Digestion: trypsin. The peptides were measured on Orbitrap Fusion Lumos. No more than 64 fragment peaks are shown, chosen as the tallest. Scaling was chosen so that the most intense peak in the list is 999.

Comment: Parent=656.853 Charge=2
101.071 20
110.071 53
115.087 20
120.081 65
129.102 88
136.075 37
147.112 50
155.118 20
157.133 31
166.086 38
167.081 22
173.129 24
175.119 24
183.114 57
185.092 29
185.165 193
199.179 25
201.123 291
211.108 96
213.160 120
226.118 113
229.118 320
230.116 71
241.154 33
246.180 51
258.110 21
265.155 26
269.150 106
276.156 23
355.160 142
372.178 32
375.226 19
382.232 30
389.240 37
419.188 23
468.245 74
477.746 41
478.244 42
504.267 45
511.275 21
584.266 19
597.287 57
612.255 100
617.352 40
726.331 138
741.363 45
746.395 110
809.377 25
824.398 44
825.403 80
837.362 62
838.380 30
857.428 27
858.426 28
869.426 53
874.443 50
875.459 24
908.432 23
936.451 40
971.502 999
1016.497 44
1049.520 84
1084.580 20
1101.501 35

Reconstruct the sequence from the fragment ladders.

Precursor: m/z 656.853; charge: 2+; neutral mass: 1311.691 Da.

y ions, from the C-terminus, starting at water plus a proton (19.018):
y1 147.112: +128.094 = K
y2 246.180: +99.068 = V
y3 375.226: +129.046 = E
y4 504.267: +129.041 = E
y5 617.352: +113.085 = L/I
y6 746.395: +129.043 = E
y7 874.443: +128.048 = Q
y8 971.502: +97.059 = P
y9 1084.580: +113.078 = L/I
Step from the final y ion to the whole peptide (MH+): 228.12 = a gap, perhaps D + L/I, or E + V

What the steps support is (228.12 Da)LPQELEEVK; they leave the rest open. L stands for leucine or isoleucine, which have the same mass.

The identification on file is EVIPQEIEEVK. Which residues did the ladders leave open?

EV accounts for the 228.12 gap (calc. 228.111).
Whole peptide: calculated 1311.692 Da, measured 1311.691.

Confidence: 99%
Matched peaks: 101.07 is imm. Q | 129.10 is y1-H2O | 147.11 is y1 | 185.17 is internal VI-CO | 201.12 is a2 | 211.11 is b2-H2O | 213.16 is internal VI | 226.12 is internal PQ | 229.12 is b2 | 246.18 is y2 | 258.11 is internal QE | 355.16 is internal PQE | 372.18 is internal EIE | 375.23 is y3 | 468.25 is internal IPQE | 477.75 is y8-NH3²⁺ | 478.24 is y8-NH3²⁺ iso1 | 504.27 is y4 | 597.29 is internal PQEIE | 617.35 is y5 | 726.33 is internal PQEIEE | 746.40 is y6 | 857.43 is y7-NH3 | 858.43 is y7-NH3 iso1 | 874.44 is y7 | 971.50 is y8 | 1049.52 is b9-H2O | 1084.58 is y9